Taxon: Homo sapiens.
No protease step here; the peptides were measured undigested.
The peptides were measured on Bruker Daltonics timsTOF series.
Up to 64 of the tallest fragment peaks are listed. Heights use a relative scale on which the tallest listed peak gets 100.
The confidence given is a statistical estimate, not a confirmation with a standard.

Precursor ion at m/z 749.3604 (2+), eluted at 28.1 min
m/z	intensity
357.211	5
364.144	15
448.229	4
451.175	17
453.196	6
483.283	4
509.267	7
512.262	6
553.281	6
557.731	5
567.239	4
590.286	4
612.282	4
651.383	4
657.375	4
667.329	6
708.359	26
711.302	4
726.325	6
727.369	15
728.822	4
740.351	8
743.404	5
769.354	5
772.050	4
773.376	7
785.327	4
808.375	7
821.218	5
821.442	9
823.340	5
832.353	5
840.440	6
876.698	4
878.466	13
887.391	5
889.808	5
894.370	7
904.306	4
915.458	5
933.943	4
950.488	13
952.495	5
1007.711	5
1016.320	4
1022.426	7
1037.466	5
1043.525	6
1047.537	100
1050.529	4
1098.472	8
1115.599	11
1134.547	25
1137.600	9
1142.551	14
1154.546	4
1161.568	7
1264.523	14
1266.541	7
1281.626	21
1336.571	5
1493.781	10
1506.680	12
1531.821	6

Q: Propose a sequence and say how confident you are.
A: SEFSPELQASFQK (99%)

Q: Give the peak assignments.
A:
y9 1047.537
y6 708.359
y10 1134.547
y11 1281.626
b4 451.175
b3 364.144
y8 950.488
y7 821.442
precursor-H2O++ 740.351
y4 509.267

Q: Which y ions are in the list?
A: y4, y6, y7, y8, y9, y10 and y11.